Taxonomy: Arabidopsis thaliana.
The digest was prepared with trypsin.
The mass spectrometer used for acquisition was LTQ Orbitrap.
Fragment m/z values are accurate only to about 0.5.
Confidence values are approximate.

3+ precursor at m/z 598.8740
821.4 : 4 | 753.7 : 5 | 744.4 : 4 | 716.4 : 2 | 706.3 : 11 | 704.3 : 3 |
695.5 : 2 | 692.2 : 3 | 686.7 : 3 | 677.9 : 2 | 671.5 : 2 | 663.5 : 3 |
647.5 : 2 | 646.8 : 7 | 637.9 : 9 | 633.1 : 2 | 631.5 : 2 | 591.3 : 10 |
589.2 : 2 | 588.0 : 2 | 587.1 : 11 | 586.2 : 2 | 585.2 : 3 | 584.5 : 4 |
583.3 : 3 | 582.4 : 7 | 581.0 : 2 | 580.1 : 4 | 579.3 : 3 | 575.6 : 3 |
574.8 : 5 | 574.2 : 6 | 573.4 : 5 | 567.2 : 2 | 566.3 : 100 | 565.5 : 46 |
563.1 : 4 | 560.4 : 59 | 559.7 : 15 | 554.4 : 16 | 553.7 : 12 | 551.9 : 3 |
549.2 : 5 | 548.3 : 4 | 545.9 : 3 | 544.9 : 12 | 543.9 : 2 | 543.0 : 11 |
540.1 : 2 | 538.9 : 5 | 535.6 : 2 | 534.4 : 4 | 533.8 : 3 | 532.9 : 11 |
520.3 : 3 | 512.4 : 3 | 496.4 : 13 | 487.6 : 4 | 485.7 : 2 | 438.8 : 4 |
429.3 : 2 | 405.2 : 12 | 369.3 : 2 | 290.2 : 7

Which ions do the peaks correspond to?
290.2 -> y2 | 405.2 -> y3 | 438.8 -> b8-H3PO4 2+ | 496.4 -> b9-H3PO4 2+ | 520.3 -> b4 | 553.7 -> b10-H3PO4 2+ | 560.4 -> b5-NH3 or y10-H3PO4 2+ | 566.3 -> prec-H3PO4 3+ | 582.4 -> b11-H3PO4 2+ | 591.3 -> y5 | 646.8 -> b12-H3PO4 2+ | 692.2 -> b6 | 704.3 -> b13-H3PO4 2+ | 706.3 -> y6 | 821.4 -> y7

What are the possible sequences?
FRESGDS(ph)DDDGEDDR
Estimated confidence: 98%
Other possibilities: nothing close

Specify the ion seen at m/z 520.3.
m/z 520.3 is assigned as b4, that is, the first 4 residues (FRES), charge 1+.

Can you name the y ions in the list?
y2, y3, y5, y6 and y7.

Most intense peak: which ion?
The peak at m/z 566.3 is the ion prec-H3PO4 3+, which here means the whole peptide after loss of phosphoric acid.

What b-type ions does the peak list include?
b4 and b6.